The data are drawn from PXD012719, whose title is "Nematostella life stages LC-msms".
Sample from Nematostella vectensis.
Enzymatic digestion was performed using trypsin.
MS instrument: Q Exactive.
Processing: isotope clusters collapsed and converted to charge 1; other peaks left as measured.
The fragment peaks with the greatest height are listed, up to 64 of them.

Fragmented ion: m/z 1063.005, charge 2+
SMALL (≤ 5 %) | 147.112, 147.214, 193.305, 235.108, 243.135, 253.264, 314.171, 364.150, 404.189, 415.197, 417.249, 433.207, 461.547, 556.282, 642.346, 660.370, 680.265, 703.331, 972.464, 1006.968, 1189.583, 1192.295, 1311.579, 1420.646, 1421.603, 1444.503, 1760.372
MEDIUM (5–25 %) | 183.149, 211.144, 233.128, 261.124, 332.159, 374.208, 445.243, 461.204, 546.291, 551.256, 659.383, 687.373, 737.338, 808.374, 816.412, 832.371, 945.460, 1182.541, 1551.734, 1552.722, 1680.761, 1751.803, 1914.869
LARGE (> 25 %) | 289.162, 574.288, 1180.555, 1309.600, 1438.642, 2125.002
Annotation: y3 +GGR = 289.162, y4 +D = 404.189, y5 +F = 551.256, y6 +W = 737.338, y7 +A = 808.374, y10 +PFQ = 1180.555, y11 +E = 1309.600, y12 +E = 1438.642, y13 +I = 1551.734, y14 +E = 1680.761, y15 +A = 1751.803, y16 +Y = 1914.869, b2 +LP = 211.144, b3 +Y = 374.208, b4 +A = 445.243, b5 +E = 574.288, b6 +I = 687.373, b7 +E = 816.412, b8 +E = 945.460, b10 +PF = 1189.583, y12-NH3 = 1421.603, y14-NH3++ = 832.371, b5-H2O = 556.282, a2 = 183.149, a4 = 417.249, a5 = 546.291, parent = 2125.002, int(PY-CO) = 233.128, int(YA) = 235.108, int(EI) = 243.135, int(PY) = 261.124, int(AEI) = 314.171, int(PYA) = 332.159, int(YAE) = 364.150, int(PYAE) = 461.204, int(PYAEIE) = 703.331
Assignment: LPYAEIEEPFQAWFDGGR
Chance of being right: 0.99
Formula: C100H137N23O29
Theoretical neutral mass: 2123.9953 Da
Intensity explained: 88%
Bonds covered: 13 of 17
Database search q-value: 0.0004
From protein: Counting factor associated protein D (NEMVEDRAFT_v1g185623, A7S4P4)
Residues: 42-59
Order not shown by the fragments: L1-P2, P9-F10, G16-R18